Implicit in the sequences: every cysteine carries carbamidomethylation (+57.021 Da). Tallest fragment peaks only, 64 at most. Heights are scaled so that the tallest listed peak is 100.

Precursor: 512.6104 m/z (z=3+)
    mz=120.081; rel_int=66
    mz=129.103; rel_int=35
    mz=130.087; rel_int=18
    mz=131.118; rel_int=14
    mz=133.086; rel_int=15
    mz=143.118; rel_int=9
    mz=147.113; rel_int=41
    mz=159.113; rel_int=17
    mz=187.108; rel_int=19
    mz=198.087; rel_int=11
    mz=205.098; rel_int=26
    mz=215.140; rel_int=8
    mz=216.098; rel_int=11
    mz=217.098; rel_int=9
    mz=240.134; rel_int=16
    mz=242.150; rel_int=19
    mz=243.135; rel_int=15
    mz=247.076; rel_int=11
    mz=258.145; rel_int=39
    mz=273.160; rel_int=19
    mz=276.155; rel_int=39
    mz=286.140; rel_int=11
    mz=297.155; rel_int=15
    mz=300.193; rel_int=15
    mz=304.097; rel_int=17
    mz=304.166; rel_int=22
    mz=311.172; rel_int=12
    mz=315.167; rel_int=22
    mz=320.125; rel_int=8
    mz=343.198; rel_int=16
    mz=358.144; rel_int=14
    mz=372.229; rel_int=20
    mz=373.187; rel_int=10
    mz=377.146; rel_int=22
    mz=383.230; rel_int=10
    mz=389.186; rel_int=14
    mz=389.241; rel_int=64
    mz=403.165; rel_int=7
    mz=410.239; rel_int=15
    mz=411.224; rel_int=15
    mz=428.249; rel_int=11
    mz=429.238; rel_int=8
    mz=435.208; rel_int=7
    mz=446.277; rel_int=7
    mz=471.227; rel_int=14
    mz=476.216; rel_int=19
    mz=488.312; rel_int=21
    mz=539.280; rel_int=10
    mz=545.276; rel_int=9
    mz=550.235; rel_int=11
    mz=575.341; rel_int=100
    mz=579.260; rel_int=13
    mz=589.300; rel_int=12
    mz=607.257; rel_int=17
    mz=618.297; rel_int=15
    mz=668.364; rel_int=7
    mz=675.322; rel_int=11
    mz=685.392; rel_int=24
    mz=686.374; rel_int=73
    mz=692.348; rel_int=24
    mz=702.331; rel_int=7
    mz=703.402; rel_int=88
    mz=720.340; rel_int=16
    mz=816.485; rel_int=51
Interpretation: FGVMDGIIQSVLEK
Posterior probability: 0.99
Chemical formula: C69H114N16O21S
Precursor error: +1.9 ppm
Intensity explained: 76%
Bond coverage: 12 of 13
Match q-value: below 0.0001
Precursor neutral mass: 1534.809 Da
Order not fixed by the main ion series: F1-G2
Labelled peaks:
147.113 y1
276.155 y2
389.241 y3
488.312 y4
575.341 y5
703.402 y6
816.485 y7
205.098 b2
304.166 b3
435.208 b4
550.235 b5
607.257 b6
720.340 b7
129.103 y1-H2O
130.087 y1-NH3
258.145 y2-H2O
685.392 y6-H2O
686.374 y6-NH3
343.198 y6-H2O++
702.331 b7-H2O
579.260 a6
692.348 a7
159.113 internal SV-CO
187.108 internal SV
198.087 internal QS-H2O
215.140 internal LE-CO
216.098 internal QS
242.150 internal IQ
243.135 internal LE
247.076 internal MD
286.140 internal DGI
297.155 internal QSV-H2O
300.193 internal SVL
304.097 internal MDG
315.167 internal QSV
403.165 internal GVMD
428.249 internal IQSV
429.238 internal SVLE
120.081 imm F

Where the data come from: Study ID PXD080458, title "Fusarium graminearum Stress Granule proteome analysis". Taxonomy: Fusarium graminearum. Conditions of this sample: extract: stress granule-enriched fraction. The peptides come from proteins digested with trypsin. MS used: Q Exactive.